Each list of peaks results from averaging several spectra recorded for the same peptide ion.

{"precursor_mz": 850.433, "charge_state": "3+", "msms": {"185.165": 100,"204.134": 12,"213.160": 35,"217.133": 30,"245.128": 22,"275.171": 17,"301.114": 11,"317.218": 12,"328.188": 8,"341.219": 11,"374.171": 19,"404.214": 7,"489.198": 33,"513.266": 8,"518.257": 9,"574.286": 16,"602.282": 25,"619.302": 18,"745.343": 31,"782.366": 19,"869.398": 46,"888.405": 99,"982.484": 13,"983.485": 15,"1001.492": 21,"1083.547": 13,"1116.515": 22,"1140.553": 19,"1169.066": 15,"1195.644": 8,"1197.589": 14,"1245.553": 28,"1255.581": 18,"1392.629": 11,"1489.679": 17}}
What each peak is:
y2+ +GK	204.13
y3+ +A	275.17
y4+ +E	404.21
y5+ +N	518.26
y6+ +T	619.30
y7+ +Y	782.37
y8+ +S	869.40
y9+ +I	982.48
y11+ +GT	1140.55
y12+ +N[Deamidated]	1255.58
y22++	1169.07
b2+ +VI	213.16
b3+ +D	328.19
b5+ +GQ	513.27
b11+	1195.64
y6-NH3+	602.28
a2+	185.17
DGQ internal	301.11
INL internal	341.22
y9+ isotope	983.49
Possible peptides:
1. VIDGQINLRDAVN[Deamidated]GTISYTNEAGK | very strong, 99%
Formula: C108H177N31O40; Calculated monoisotopic mass: 2548.2769 Da; Intensity explained: 52%; Protein match: Malate synthase A (aceB, P08997)

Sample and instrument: The biological material was derived from Escherichia coli. Fragment ions were generated by HCD.